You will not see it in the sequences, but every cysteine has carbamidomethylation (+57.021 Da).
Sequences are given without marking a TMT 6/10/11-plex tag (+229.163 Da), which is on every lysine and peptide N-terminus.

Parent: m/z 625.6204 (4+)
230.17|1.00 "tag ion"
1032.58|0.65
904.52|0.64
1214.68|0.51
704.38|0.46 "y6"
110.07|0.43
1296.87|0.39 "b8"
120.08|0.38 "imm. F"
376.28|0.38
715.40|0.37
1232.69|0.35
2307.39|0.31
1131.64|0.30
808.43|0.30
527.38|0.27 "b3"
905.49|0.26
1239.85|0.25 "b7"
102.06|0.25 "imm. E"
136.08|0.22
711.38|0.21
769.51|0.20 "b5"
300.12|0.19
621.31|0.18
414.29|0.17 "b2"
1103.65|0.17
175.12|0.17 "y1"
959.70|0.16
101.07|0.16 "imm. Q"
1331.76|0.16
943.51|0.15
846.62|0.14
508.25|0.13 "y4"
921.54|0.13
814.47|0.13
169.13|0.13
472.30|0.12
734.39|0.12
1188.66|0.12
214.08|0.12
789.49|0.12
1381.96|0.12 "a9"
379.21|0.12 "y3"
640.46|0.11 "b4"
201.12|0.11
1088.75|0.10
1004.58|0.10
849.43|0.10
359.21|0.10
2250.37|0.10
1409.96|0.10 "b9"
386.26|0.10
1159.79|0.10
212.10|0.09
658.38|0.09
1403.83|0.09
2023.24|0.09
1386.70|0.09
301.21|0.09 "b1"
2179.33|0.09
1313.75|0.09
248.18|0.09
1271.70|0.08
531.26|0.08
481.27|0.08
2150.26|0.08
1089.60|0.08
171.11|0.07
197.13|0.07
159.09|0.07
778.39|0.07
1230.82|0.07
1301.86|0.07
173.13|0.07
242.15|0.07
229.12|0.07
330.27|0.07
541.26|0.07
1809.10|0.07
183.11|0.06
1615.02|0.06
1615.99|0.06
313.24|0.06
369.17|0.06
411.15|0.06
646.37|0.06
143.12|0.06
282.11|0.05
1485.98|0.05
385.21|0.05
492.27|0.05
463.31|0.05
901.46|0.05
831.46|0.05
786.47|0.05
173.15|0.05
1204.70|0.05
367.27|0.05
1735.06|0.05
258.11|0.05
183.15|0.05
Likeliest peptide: ALLLELKGLQEEPVEGFR
Certainty: very strong, 99%
Precursor mass error: +0.4 ppm | Backbone bonds with an ion: 12 of 17 | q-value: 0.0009 | Measured neutral mass: 2498.452 Da | Stretches of unproven order: L6-K7, Q10-E12, P13-V14, G16-F17

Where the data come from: The sample material stems from Homo sapiens. Sample conditions: strain: iPSC line with NKX2-1 GFP and SFTPC tdTomato reporters; material: iPSC-derived alveolar epithelial type 2 cells; genotype: doxycycline-inducible KRAS G12D in AAVS1; extract: whole proteome; tmt mix: doxycycline vs vehicle. Protein digestion was performed with trypsin. Instrument = Q Exactive HF-X. The software merged each recognised isotope cluster into one peak at charge 1.